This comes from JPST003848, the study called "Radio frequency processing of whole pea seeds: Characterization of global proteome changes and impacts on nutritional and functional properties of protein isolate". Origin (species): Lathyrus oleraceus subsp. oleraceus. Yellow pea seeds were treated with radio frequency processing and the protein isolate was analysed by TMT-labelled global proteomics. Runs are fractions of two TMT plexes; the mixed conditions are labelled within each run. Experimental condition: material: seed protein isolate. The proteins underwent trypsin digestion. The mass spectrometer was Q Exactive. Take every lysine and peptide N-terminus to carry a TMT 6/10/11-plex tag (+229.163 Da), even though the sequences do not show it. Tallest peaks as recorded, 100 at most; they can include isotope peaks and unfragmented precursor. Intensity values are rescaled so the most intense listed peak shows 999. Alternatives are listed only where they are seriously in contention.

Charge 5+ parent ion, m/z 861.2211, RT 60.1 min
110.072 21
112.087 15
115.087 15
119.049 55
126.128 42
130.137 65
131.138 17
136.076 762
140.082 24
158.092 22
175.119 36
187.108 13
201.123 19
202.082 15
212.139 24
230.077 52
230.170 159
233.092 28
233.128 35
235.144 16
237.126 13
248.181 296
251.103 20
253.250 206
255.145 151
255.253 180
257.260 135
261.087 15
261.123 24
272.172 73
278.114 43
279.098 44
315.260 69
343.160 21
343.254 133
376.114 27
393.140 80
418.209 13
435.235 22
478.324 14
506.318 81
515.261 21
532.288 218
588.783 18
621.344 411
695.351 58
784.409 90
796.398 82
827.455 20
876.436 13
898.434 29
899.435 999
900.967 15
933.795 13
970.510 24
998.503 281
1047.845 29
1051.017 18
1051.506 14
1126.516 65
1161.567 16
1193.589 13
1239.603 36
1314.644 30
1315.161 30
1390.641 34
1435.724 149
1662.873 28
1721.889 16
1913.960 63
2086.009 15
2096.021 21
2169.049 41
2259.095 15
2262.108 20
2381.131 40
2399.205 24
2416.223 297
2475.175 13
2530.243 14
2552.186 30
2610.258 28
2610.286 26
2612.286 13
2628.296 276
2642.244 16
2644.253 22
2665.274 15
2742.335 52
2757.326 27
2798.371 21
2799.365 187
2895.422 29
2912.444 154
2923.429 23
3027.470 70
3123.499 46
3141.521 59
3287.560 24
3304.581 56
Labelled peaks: nothing assigned
Interpretation: no confident match